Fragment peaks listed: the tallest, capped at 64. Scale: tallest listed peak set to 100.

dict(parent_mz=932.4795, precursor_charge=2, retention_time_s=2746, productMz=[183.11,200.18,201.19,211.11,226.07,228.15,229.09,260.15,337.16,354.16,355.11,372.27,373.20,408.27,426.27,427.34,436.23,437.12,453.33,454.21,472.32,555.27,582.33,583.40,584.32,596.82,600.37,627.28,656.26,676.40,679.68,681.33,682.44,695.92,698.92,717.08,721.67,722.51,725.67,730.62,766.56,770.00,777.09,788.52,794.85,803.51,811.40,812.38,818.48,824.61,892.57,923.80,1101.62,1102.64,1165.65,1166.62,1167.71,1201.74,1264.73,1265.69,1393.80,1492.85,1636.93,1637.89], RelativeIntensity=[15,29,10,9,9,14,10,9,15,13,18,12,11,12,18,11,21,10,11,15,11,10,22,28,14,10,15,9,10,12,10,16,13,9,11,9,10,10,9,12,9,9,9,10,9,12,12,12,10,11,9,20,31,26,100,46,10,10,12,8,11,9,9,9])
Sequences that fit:
- QVGSVEVPQEAFM[+15.9949]SVLK: 90%
Calculated mass: 1862.9448 Da; Precursor error: -0.2 ppm; Intensity explained: 49%; Bond coverage: 7 of 16; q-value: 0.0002; Organism: Ruminiclostridium cellulolyticum; Neutral mass: 1862.944 Da; Order not shown by the fragments: Q1-V2, G3-S4, P8-E10, A11-V15, L16-K17
Marked peaks: 260.15 is y2, 811.40 is y7, 1165.65 is y10, 1264.73 is y11, 1393.80 is y12, 1492.85 is y13, 1636.93 is y15, 228.15 is b2, 372.27 is b4, 600.37 is b6, 722.51 is y6-18, 211.11 is b2-17, 354.16 is b4-18, 355.11 is b4-17, 453.33 is b5-18, 454.21 is b5-17, 582.33 is b6-18, 681.33 is b7-18, 200.18 is a2, 583.40 is b6-17 or y10^2+, 923.80 is parent-18^2+, 1166.62 is y10 isotope, 1265.69 is y11 isotope, 1637.89 is y15 isotope

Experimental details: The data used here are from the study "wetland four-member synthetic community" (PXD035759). Recorded for this sample: organism: Ruminiclostridium cellulolyticum + Desulfovibrio vulgaris + Methanospirillum hungatei + Methanosaeta concilii; strain: H10 + Hildenborough + JF-1 + GP6; material: cells (quad-culture cell pellet); medium: modified VM medium with 10 g/L cellulose. Protein cleavage by trypsin. Data were collected with HCD fragmentation on LTQ Orbitrap Elite. Low-resolution MS/MS; allow 0.5 m/z on fragment masses.